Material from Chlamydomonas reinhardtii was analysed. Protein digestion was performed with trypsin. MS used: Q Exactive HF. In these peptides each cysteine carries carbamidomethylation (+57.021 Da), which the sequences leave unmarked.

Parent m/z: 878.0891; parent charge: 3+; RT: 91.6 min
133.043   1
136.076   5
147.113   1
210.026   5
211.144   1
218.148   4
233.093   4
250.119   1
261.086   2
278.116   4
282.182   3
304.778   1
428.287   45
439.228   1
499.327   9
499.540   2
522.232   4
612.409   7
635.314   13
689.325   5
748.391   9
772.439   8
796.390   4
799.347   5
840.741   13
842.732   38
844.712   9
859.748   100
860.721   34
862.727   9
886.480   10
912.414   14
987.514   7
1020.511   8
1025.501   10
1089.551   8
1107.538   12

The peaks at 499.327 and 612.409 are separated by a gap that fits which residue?
A gap of 113.082 fits leucine or isoleucine (L/I), residue mass 113.084.

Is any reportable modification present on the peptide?
The answer is no.

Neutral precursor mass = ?
Result 2631.245 Da; calc: (m/z − 1.00728) × 3.

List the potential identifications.
YNPATDHIISNASCTTNCLAPLAK (confidence 99%)

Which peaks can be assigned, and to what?
  147.113 y1
  218.148 y2
  428.287 y4
  499.327 y5
  612.409 y6
  772.439 y7
  886.480 y8
  987.514 y9
  278.116 b2
  799.347 b7
  912.414 b8
  1025.501 b9
  261.086 b2-NH3
  250.119 a2
  282.182 int. LAP
  522.232 int. PATDH
  635.314 int. PATDHI
  133.043 imm(C(cam))
  136.076 imm(Y)

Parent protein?
Glyceraldehyde-3-phosphate dehydrogenase, cytosolic (GAPC, P49644), residues 141 to 164 (shared; other genes: 1).